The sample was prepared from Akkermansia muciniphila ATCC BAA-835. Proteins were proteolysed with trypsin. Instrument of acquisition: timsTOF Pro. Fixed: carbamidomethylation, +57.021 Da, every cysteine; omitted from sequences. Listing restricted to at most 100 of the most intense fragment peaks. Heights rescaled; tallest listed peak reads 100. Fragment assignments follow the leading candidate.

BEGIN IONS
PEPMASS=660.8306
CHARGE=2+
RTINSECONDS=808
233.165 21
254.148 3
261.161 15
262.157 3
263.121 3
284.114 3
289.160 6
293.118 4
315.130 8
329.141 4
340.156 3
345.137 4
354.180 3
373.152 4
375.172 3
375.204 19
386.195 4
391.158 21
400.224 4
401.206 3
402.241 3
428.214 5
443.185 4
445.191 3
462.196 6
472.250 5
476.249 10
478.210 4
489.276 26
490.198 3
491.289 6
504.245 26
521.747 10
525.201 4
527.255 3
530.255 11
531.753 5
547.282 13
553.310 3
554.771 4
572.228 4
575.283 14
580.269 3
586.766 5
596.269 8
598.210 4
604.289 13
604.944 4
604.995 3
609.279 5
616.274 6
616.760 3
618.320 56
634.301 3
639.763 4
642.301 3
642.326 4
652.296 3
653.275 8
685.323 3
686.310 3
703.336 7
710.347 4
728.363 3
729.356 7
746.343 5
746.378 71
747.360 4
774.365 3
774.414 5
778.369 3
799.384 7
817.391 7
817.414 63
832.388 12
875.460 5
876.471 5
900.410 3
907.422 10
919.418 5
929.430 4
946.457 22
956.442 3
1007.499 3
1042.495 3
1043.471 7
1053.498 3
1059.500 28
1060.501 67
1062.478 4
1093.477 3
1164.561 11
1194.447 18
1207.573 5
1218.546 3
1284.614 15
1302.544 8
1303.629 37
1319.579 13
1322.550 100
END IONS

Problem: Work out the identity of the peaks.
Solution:
289.160 → y2
402.241 → y3
489.276 → y4
618.320 → y5
746.378 → y6
817.414 → y7
946.457 → y8
1060.501 → y9
1207.573 → y10
604.289 → y10²⁺
261.161 → b2
375.204 → b3
504.245 → b4
575.283 → b5
703.336 → b6
832.388 → b7
919.418 → b8
472.250 → y4-NH3
728.363 → y6-H2O
729.356 → y6-NH3
929.430 → y8-NH3
1042.495 → y9-H2O
1043.471 → y9-NH3
521.747 → y9-H2O²⁺
685.323 → b6-H2O
686.310 → b6-NH3
233.165 → a2
476.249 → a4
315.130 → NEA internal
373.152 → FNE-H2O internal
391.158 → FNE internal
443.185 → NEAQ internal
462.196 → FNEA internal

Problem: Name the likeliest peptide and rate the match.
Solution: LFNEAQESLNR [0.99]

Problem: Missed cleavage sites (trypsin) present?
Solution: No missed cleavages.

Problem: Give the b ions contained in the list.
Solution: b2, b3, b4, b5, b6, b7 and b8.